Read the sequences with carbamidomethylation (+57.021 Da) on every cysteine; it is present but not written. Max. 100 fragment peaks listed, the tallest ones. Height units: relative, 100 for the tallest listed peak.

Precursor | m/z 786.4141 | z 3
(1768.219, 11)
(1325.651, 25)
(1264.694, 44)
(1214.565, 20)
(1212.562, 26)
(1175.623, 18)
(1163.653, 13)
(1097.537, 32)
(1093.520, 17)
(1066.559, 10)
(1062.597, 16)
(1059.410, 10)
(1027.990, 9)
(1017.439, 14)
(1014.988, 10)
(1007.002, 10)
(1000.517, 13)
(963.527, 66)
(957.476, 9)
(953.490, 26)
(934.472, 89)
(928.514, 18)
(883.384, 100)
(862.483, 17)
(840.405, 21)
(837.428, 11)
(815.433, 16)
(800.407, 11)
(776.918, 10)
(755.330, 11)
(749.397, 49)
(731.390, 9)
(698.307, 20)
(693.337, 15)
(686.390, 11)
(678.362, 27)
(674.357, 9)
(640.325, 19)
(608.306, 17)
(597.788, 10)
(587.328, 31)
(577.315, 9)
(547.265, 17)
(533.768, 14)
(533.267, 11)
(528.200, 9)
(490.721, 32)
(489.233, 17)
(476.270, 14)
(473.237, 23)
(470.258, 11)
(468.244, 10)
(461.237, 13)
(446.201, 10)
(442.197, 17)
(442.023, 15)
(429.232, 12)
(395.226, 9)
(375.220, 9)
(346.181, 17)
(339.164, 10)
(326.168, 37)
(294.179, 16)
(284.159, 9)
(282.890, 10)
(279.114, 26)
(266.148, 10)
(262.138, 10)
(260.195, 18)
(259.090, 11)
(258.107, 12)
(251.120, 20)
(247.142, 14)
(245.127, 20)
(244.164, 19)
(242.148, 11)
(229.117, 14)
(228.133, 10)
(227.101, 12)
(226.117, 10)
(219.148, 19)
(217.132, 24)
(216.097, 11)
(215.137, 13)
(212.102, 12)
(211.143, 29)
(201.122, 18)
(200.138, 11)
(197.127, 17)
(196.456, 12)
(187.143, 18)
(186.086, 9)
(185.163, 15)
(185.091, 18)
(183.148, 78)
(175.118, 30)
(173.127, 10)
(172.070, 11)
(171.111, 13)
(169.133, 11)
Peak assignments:
  262.14 y(2)+ +DK
  375.22 y(3)+ +L
  476.27 y(4)+ +T
  577.32 y(5)+ +T
  678.36 y(6)+ +T
  749.40 y(7)+ +A
  862.48 y(8)+ +L
  963.53 y(9)+ +T
  1062.60 y(10)+ +V
  1163.65 y(11)+ +T
  1264.69 y(12)+ +T
  528.20 b(4)+
  698.31 b(6)+ +GI
  755.33 b(7)+ +G
  883.38 b(8)+ +Q
  442.20 b(8)++
  490.72 b(9)++ +P
  1093.52 b(10)+ +I
  547.27 b(10)++
  597.79 b(11)++ +T
  731.39 y(7)-H2O+
  1097.54 b(21)-NH3++
  228.13 internal GIG
Top candidate: MQMHGIGQPITTVTLATTTLDK
Confidence: 99%
Other candidates: none close
Modifications: none | Elemental formula: C101H173N27O33S2 | Theoretical neutral mass: 2356.2131 Da | Error: +3.1 ppm | Matched intensity: 30% | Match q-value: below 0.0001 | From protein: GA-binding protein alpha chain (GABPA, A0A671W0L3) | Position in protein: 418-439 | Stretches of unproven order: M1-H4, G5-I6, D21-K22
Probably mixed in: FPIDYPYSPPAFR, 2+, precursor 785.39. Ions: y(1)+ 175.12, b(2)+ 245.13, b(4)+ 473.24, y(5)+ 587.33, y(6)+ 674.36, y(8)+ 934.47, y(10)+ 1212.56, y(11)+ 1325.65

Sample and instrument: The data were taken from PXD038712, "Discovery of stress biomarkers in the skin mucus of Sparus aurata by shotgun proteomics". Biological source: Sparus aurata. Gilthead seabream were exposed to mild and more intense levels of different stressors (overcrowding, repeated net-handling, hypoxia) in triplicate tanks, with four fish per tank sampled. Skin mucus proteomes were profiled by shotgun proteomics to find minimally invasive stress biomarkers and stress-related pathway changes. Experimental condition: material: skin mucus; treatment: repeated net-handling. Digestion was done with trypsin. What were the spectra measured on? Q Exactive.